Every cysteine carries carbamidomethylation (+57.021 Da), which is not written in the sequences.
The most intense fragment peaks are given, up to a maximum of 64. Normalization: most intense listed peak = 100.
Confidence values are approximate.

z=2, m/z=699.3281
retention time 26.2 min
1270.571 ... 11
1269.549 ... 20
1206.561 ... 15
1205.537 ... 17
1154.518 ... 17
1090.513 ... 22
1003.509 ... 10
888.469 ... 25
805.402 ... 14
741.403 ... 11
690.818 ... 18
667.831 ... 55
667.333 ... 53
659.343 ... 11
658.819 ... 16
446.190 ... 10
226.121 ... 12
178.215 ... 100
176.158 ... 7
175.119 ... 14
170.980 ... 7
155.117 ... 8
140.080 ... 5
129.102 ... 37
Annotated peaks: 175.119 = y1 +R, 805.402 = y6, 1154.518 = y9 +SDF, 1269.549 = y10 +D, 446.190 = b4, 741.403 = y6-CH4SO, 888.469 = y7-CH4SO, 226.121 = b2-H2O, 1205.537 = b10-H2O, 667.333 = parent-CH4SO^2+, 690.818 = parent-NH3^2+, 667.831 = parent-CH4SO^2+ M+1
Sequence: KDSDFQM(ox)NQLR - 0.99
Formula: C57H92N18O21S | Monoisotopic mass: 1396.6405 Da | Bonds covered: 5 of 10 | Neutral mass: 1396.642 Da | Residues whose order the peaks leave open: S3-D4, Q6-L10

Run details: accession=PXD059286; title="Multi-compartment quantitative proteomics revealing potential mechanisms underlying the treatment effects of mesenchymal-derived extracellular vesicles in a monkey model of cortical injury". The sample material stems from Macaca mulatta. The sample: material: depleted plasma; health: cortical injury of primary motor cortex; time: 14 days after injury (before second infusion). The digesting enzyme was trypsin. Run on Orbitrap Fusion Lumos, fragmented with HCD.